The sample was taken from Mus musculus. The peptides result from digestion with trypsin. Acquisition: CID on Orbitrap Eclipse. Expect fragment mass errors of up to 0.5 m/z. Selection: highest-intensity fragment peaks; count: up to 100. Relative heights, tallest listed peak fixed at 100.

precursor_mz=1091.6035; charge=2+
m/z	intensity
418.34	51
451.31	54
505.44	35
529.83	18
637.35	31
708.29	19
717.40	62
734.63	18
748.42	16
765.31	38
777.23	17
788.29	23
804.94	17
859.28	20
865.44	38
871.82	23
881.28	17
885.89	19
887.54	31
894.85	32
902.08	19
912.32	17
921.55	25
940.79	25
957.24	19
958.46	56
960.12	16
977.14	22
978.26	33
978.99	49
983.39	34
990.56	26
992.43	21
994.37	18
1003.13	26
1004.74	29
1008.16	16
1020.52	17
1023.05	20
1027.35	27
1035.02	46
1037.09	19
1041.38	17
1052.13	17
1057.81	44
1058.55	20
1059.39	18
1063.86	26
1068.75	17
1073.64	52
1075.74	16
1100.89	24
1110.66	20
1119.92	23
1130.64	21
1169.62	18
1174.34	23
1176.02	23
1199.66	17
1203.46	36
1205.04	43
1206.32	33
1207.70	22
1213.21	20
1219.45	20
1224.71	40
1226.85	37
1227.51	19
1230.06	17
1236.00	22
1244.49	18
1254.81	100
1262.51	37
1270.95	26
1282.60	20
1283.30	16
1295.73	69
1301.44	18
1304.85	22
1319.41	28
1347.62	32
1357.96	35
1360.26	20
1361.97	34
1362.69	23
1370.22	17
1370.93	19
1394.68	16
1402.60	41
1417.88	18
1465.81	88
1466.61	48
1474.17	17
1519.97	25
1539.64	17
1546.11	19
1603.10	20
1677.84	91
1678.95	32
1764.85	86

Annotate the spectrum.
y15+ = 1677.84, y13+ = 1465.81, y16+ = 1764.85, y11+ = 1295.73, b4+ = 717.40, b7+ = 958.46, b1+ = 418.34, y13+ isotope = 1466.61, y10+ = 1224.71, y6+ = 765.31, b2+ = 505.44, y8+ = 983.39, y15+ isotope = 1678.95, b6+ = 887.54, y5+ = 637.35, b5+ = 788.29, y10-NH3+ = 1207.70, b11+ = 1417.88, b9+ = 1199.66, y7+ = 912.32, y12+ = 1394.68, y6-NH3+ = 748.42

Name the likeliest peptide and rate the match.
(tmtpro)-LSPDAVAQLAFQMAFLR (prob. 99%)

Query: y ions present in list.
y5, y6, y7, y8, y10, y11, y12, y13, y15 and y16.